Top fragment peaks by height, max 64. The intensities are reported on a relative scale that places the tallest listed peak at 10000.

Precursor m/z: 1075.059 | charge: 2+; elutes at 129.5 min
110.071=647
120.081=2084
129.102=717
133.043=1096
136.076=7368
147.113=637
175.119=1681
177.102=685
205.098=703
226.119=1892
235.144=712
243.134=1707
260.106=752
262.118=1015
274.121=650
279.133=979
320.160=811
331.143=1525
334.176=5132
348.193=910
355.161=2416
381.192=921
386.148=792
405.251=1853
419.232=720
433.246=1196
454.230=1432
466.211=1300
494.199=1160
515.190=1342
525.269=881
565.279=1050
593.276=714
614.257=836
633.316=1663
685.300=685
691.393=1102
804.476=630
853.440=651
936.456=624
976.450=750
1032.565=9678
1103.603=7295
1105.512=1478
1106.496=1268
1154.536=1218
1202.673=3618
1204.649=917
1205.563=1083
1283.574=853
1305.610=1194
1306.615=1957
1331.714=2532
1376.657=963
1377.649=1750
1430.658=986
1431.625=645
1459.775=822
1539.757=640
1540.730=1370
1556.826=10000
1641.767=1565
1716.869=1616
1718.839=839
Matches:
1. LGYVC(cam)PQEVAPMLQQFIR, 90%
Modifications: carbamidomethylation on C5
Molecular formula: C97H153N25O26S2
Theoretical neutral mass: 2148.0860 Da
Cleavages seen: 11 of 17
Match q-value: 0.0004
Precursor neutral mass: 2148.103 Da
Fragment ions: {"y1": 175.119, "y5": 691.393, "y6": 804.476, "y8": 1032.565, "y9": 1103.603, "y10": 1202.673, "y11": 1331.714, "y12": 1459.775, "y13": 1556.826, "y14": 1716.869, "b3": 334.176, "b4": 433.246, "b5": 593.276, "a4": 405.251, "a5": 565.279, "int. PQ": 226.119, "int. VC(cam)": 260.106, "int. GYV": 320.160, "int. PQE": 355.161, "int. C(cam)PQ": 386.148, "int. PQEV": 454.230, "int. C(cam)PQE": 515.190, "int. PQEVA": 525.269, "immonium F": 120.081, "immonium C(cam)": 133.043, "immonium Y": 136.076}

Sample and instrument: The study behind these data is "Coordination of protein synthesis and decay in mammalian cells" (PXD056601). Material from Mus musculus was analysed. The proteins underwent trypsin digestion. Mass spectrometer: Orbitrap Exploris 480. Fragmentation method: HCD.